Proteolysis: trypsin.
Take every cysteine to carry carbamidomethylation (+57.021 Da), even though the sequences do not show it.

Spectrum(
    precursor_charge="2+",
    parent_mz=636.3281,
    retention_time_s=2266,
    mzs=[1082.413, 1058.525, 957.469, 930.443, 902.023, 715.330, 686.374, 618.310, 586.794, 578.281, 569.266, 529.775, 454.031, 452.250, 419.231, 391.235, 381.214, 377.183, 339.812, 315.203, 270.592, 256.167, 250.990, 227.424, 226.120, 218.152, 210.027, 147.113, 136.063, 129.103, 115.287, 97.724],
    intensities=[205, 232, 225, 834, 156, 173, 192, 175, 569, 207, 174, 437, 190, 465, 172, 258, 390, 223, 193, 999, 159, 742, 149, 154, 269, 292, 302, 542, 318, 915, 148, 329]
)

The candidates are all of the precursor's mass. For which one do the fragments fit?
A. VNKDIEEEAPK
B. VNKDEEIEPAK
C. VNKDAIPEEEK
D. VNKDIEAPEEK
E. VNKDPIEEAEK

B, i.e. VNKDEEIEPAK. Matched b and y ions by option: 7 for A, 10 for B, 5 for C, 5 for D and 5 for E.

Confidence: near certain
Fragment assignments: y3 at 315.20, y1-H2O at 129.10, y8 at 930.44, y10^2 at 586.79, y1 at 147.11, y9^2 at 529.78, y2 at 218.15, y9 at 1058.53, b8 at 957.47, y10-NH3^2 at 578.28, y6 at 686.37, b5-NH3 at 569.27, b6 at 715.33